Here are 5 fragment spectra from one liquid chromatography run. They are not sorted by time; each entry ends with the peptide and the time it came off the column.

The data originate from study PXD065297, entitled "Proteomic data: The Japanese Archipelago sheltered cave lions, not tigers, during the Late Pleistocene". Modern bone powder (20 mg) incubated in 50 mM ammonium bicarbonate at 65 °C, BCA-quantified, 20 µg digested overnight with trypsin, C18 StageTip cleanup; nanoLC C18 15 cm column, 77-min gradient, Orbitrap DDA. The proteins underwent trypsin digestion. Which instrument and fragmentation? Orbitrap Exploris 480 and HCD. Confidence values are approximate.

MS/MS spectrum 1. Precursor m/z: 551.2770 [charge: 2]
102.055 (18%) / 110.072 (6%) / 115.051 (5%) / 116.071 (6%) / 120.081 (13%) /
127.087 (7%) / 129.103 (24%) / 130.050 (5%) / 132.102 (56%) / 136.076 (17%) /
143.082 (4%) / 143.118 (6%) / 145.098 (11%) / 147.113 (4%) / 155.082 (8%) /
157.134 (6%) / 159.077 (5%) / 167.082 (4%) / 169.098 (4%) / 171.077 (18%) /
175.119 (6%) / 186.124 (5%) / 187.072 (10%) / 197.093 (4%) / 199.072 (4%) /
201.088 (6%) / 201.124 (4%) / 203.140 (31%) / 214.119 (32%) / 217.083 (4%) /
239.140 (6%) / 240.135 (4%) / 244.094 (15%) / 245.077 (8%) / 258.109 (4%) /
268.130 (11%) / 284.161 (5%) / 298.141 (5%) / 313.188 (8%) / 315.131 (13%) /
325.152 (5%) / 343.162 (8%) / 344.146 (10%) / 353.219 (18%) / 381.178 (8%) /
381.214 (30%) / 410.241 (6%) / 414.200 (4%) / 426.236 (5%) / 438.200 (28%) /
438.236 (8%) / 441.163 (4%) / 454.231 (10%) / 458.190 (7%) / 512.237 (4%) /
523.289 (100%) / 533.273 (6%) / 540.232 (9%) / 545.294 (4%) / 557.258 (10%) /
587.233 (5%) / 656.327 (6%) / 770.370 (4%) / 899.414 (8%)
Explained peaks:
- y(1), 132.10
- b(2), 214.12
- y(2), 203.14
- Imm-E, 102.06
- int(GGE), 244.09
- int(GGEA), 315.13
- b(5), 557.26
- int(VDE), 344.15
- b(5)-NH3, 540.23
- b(3), 313.19
- int(EVGG), 343.16
- b(9), 899.41
- int(NVDE), 458.19
- b(6), 656.33
- a(2), 186.12
- int(GEA), 258.11
- y(6), 545.29
- b(2)-NH3, 197.09
- b(8), 770.37
Best match: VNVDEVGGEAL
P(correct): 0.99
Could also be: none
Retention time: 35.9 min

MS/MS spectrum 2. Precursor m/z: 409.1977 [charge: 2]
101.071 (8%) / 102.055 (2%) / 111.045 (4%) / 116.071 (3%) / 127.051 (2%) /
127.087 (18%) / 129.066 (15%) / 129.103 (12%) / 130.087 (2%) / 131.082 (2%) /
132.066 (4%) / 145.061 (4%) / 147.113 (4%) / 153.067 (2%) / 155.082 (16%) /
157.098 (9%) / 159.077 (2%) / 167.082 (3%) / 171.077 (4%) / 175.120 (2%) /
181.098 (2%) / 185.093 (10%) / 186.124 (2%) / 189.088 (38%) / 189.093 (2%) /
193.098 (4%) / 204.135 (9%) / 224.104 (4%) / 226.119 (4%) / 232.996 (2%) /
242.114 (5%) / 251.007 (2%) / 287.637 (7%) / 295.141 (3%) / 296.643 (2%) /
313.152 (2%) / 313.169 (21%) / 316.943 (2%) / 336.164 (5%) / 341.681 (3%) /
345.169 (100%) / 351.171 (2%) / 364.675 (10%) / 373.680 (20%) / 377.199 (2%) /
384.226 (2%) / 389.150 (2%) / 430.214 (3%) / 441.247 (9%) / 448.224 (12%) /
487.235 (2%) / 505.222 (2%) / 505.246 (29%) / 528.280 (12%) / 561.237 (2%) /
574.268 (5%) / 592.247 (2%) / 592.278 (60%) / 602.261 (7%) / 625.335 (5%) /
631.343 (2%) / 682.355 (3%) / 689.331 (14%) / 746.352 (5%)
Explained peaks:
- y(7)++, 345.17
- y(6), 592.28
- y(5), 505.25
- y(7)-CH4SO++, 313.17
- y(8)++, 373.68
- int(GP-CO), 127.09
- int(GP), 155.08
- b(2), 129.07
- y(7), 689.33
- y(6)-CH4SO, 528.28
- y(4), 448.22
- y(1)-H2O, 129.10
- y(8)-H2O++, 364.68
- int(PS), 185.09
- y(5)-CH4SO, 441.25
- int(PS-CO), 157.10
- y(2), 204.14
- a(2), 101.07
- y(6)-H2O++, 287.64
- y(7)-CH4SO, 625.34
- y(7)-H2O++, 336.16
- int(GPS), 242.11
- y(8), 746.35
- y(6)-H2O, 574.27
- int(GPS-H2O), 224.10
- b(3), 226.12
- int(SG), 145.06
- y(1), 147.11
- y(8)-CH4SO++, 341.68
- y(8)-CH4SO, 682.36
- y(4)-H2O, 430.21
- b(4)-H2O, 295.14
- int(PS-H2O), 167.08
- y(3), 351.17
- y(1)-NH3, 130.09
- p-CH4SO++, 377.20
- y(2)-H2O, 186.12
- int(SG-H2O), 127.05
- b(4), 313.15
- y(4)-CH4SO, 384.23
- y(6)++, 296.64
- int(SGPM[Oxidation]), 389.15
Best match: AGPSGPM[Oxidation]GK
P(correct): 0.95
Could also be: AGPSGP[Oxidation]MGK - 0.05
Retention time: 7.4 min

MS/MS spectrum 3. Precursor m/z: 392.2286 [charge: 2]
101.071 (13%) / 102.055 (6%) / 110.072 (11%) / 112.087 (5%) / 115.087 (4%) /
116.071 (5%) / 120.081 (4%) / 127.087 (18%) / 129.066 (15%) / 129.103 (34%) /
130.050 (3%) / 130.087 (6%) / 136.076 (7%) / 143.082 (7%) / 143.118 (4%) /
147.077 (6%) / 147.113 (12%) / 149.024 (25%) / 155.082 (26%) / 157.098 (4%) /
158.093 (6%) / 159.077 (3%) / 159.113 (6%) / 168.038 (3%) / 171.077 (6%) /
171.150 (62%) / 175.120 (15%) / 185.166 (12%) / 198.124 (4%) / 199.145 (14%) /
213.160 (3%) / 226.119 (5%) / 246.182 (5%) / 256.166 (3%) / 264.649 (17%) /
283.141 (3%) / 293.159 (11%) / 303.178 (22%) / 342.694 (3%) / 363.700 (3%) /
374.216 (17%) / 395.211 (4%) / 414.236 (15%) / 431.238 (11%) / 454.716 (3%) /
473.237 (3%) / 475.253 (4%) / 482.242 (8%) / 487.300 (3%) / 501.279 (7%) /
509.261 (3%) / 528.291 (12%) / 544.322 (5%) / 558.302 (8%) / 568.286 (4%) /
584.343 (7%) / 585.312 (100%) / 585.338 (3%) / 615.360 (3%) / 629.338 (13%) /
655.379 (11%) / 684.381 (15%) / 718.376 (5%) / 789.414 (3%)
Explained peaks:
- y(6), 585.31
- a(2), 171.15
- int(VG-CO), 129.10
- int(GP), 155.08
- y(3), 303.18
- int(GP-CO), 127.09
- y(5)++, 264.65
- y(1), 175.12
- int(GA), 129.07
- y(7), 684.38
- b(2), 199.15
- Imm-Q, 101.07
- y(5), 528.29
- y(6)++, 293.16
- y(4), 431.24
- y(1)-NH3, 158.09
- int(PQ), 226.12
- Imm-R-NH3, 112.09
- y(6)-NH3, 568.29
- int(VG), 157.10
- int(PQ-CO), 198.12
- y(7)++, 342.69
- b(3), 256.17
- int(GPQ), 283.14
Best match: VVGPQGAR
P(correct): 0.99
Could also be: none
Retention time: 13.4 min

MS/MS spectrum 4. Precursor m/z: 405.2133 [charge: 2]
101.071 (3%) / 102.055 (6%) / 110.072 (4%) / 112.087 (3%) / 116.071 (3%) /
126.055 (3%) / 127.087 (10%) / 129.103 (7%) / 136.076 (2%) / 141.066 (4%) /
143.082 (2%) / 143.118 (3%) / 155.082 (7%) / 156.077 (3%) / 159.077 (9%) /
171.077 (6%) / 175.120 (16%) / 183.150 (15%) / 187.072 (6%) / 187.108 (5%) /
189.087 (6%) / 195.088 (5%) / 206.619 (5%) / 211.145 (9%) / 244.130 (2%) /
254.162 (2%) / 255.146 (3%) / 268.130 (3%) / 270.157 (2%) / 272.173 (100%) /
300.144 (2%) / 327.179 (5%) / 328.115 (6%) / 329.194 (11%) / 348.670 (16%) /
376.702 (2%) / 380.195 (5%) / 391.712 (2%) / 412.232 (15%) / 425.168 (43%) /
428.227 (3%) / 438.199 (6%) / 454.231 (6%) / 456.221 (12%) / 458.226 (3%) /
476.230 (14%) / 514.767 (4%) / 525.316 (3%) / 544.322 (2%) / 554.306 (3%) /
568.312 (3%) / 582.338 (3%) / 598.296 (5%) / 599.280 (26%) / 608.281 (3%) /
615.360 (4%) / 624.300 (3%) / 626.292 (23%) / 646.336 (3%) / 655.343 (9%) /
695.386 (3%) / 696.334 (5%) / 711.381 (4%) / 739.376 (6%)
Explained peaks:
- y(2), 272.17
- int(PPDD), 425.17
- y(5), 599.28
- y(6)++, 348.67
- y(1), 175.12
- a(2), 183.15
- b(2), 211.15
- int(PDD), 328.12
- y(6), 696.33
- y(2)-NH3, 255.15
- Imm-R-NH3, 112.09
- y(2)-H2O, 254.16
- y(5)++, 300.14
Best match: IPPDDPR
P(correct): 0.85
Could also be: anything else - 0.15
Retention time: 13.8 min

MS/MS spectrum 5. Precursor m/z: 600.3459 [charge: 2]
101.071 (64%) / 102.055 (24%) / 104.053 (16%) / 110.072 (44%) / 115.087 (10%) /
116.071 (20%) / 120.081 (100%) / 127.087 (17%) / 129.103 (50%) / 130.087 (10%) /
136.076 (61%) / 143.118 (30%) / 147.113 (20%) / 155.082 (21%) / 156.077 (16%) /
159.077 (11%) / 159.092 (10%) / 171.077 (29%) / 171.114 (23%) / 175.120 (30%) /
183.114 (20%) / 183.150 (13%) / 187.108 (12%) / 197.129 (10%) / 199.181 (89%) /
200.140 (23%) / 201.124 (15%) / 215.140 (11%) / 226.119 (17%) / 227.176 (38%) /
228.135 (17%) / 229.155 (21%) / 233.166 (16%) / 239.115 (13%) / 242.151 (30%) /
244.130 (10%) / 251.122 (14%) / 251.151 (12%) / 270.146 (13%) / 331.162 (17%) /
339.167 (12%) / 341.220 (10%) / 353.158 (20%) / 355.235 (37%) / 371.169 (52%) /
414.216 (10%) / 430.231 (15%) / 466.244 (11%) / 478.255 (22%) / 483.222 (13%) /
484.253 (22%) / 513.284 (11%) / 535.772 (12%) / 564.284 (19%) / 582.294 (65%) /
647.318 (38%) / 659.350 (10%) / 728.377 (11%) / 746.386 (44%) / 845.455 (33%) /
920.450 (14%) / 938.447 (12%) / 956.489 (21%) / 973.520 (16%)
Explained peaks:
- a(2), 199.18
- Imm-Q, 101.07
- Imm-Y, 136.08
- y(3), 371.17
- y(6), 746.39
- Imm-H, 110.07
- b(2), 227.18
- y(5), 647.32
- b(3), 355.24
- y(7), 845.46
- y(8)-H2O++, 478.26
- y(4), 484.25
- y(8)-NH3, 956.49
- y(3)-H2O, 353.16
- y(8), 973.52
- y(4)-H2O, 466.24
- int(VYLH), 513.28
- y(6)-H2O, 728.38
- int(YLH), 414.22
- int(LQV), 341.22
Best match: LLQVVYLHTN
P(correct): 0.99
Could also be: none
Retention time: 41.7 min